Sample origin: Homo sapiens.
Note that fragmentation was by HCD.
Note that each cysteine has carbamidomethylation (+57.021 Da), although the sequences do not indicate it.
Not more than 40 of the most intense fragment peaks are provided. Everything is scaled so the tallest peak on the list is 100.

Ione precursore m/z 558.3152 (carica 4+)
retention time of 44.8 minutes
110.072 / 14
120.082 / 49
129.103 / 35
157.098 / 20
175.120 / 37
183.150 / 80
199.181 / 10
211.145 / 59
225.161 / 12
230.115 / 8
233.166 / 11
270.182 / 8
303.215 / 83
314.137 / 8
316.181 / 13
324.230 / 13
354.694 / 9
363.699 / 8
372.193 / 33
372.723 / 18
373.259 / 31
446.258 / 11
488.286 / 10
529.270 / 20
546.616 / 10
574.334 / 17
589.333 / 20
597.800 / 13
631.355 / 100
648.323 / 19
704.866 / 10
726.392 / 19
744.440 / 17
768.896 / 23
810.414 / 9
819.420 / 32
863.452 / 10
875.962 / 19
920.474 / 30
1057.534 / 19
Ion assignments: y1 +R (175.120) | y3 +VV (373.259) | y4 +D (488.286) | y5 +T (589.333) | y6 +H (726.392) | y6 2+ (363.699) | y7 +H (863.452) | y8 +G (920.474) | y9 +H (1057.534) | y9 2+ (529.270) | y10 2+ +H (597.800) | y11 2+ +T (648.323) | y12 2+ +I (704.866) | y14 2+ +GA (768.896) | y15 2+ +T (819.420) | y15 3+ (546.616) | y16 2+ +L (875.962) | b2 +GV (157.098) | b3 +L (270.182) | y6-H2O 2+ (354.694) | y15-H2O 2+ (810.414) | a2 (129.103) | LP-CO internal (183.150) | LP internal (211.145) | TGA internal (230.115) | LPL internal (324.230) | imm. H (110.072)
Potential peptides:
#1 GVLPLLTGAITHHGHHTDVVR [almost certain]
Chemical formula: C99H160N32O27 | Theoretical neutral mass: 2229.2131 Da | Mass error: +8.3 ppm | Matched intensity: 60% | Order not shown by the fragments: G1-V2, P4-L5, G8-A9